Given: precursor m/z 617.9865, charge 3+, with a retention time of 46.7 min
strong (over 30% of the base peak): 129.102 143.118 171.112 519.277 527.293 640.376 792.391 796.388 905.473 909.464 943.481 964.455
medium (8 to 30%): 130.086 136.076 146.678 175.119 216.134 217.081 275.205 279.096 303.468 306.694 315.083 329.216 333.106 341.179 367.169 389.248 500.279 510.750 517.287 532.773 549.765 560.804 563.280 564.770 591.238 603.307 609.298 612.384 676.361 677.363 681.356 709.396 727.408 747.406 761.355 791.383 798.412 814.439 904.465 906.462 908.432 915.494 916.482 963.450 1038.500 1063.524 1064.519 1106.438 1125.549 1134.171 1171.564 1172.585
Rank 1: LREAGISSEIDYENKK (0.99)
Formula: C79H130N22O29
Calculated mass: 1850.9374 Da
Explained intensity: 43%
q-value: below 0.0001
Source protein: Histidine--tRNA ligase (hisS, A0ABM5LZI4)
Residues: 352-367
Organism: Bacillus atrophaeus
Observed mass: 1850.938 Da
Order not shown by the fragments: L1-G5, Y12-E13
Peak annotations: y1-H2O (129.102), y1-NH3 (130.086), Y immonium (136.076), y2 (275.205), y5^2 (341.179), y3 (389.248), y4-H2O (500.279), y8-H2O^2 (510.750), b5 (527.293), y9^2 (563.280), a6 (612.384), b6 (640.376), y5 (681.356), b7-H2O (709.396), b7 (727.408), y6 (796.388), b8 (814.439), y7 (909.464), b9 (943.481), y8 (1038.500), y9 (1125.549)
Likely interfering peptide: ISKLDLSETAR/2 at m/z 616.85, with y1 (175.119), b3 (329.216), y6 (676.361), y7 (791.383), y8 (904.465)

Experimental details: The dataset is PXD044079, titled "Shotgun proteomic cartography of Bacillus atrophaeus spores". The sample was obtained from Bacillus atrophaeus ATCC 9372. Recorded for this sample: strain: ATCC 9372; material: spores; extract: SDS-PAGE single band, trypsin digest. The proteins had been digested by trypsin. The experiment used Q Exactive HF as its mass spectrometer.